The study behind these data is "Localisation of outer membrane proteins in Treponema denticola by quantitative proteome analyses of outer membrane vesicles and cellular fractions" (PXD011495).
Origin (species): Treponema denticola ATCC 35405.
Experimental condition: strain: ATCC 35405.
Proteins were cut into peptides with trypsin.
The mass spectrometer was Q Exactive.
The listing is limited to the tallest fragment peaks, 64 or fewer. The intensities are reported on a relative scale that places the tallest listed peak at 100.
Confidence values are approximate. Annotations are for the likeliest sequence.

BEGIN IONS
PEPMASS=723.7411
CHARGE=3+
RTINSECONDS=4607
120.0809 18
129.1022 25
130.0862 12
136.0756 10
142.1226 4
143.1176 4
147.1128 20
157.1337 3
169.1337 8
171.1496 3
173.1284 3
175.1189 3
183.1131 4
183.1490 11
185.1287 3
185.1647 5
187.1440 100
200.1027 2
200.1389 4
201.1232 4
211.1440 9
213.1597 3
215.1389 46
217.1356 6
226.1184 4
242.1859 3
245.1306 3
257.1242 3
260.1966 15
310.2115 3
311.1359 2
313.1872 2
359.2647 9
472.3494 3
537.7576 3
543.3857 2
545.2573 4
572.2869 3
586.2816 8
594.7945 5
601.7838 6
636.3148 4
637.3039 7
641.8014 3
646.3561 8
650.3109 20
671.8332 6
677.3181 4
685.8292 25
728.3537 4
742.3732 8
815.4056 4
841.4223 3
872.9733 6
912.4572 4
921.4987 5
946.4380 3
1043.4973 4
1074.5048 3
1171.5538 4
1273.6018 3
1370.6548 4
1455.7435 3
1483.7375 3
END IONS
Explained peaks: 147.1128 y(1), 260.1966 y(2), 359.2647 y(3), 472.3494 y(4), 543.3857 y(5), 872.9733 y(15)(2+), 921.4987 y(16)(2+), 215.1389 b(2), 129.1022 y(1)-18, 130.0862 y(1)-17, 242.1859 y(2)-18, 310.2115 b(3)-18, 187.1440 a(2), 157.1337 int IA-28, 183.1490 int LP-28, 185.1287 int IA, 185.1647 int IV-28, 200.1027 int QA, 211.1440 int LP, 213.1597 int IV, 245.1306 int PF, 257.1242 int QQ, 313.1872 int QAI, 120.0809 F immonium
Proposed sequence: TILPPFDRDIAMQQAIVLK (confidence 90%)
PTMs: none
Molecular formula: C99H165N25O27S
Theoretical neutral mass: 2168.2027 Da
Precursor mass error: -0.6 ppm
Intensity explained: 59%
Cleavages seen: 8 of 18
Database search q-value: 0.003
Source protein: Dihydrolipoyl dehydrogenase (lpdA, Q73M80)
Position in protein: 197-215
Taxon: Treponema denticola
Residues the ladder does not order: T1-I2, P5-Q14